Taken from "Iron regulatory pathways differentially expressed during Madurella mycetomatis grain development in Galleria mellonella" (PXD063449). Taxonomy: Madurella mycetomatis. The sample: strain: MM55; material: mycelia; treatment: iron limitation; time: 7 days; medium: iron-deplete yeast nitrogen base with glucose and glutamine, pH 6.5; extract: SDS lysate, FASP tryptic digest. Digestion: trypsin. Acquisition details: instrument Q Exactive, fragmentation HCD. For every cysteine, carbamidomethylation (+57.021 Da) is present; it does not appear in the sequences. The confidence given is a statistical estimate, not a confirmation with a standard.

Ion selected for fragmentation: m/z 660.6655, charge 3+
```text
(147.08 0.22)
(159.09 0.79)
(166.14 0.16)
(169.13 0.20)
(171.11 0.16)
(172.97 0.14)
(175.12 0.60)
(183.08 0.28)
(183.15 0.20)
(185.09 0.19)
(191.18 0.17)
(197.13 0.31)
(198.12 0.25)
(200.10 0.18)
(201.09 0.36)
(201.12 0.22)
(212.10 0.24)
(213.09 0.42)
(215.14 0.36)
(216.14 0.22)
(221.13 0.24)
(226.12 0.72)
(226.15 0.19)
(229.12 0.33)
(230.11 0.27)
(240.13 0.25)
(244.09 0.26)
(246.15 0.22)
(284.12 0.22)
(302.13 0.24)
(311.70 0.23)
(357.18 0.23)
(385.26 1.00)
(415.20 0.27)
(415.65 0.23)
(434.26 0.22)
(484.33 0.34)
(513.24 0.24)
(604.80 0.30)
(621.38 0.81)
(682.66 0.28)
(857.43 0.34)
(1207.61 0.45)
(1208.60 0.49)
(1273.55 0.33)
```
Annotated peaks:
- 169.13: a_2
- 175.12: y_1
- 197.13: b_2
- 284.12: int(AET-H2O)
- 302.13: int(AET)
- 385.26: y_3
- 484.33: y_4
- 621.38: y_5
- 1207.61: y_11
Assignment: VPQAETFPDGTTDHVPLR
Confidence: 0.90
Could also be: none in contention
Modifications: none
Formula: C87H134N24O29
Monoisotopic mass: 1978.9749 Da
Backbone bonds with an ion: 6 of 17
From protein: Acyl-CoA desaturase (MMYC01_205569, A0A175W122)
Protein positions: 8-25
Species: Madurella mycetomatis
Specificity: one end was not made by the enzyme
Order not shown by the fragments: V1-P2, Q3-F7, P8-D13, P16-L17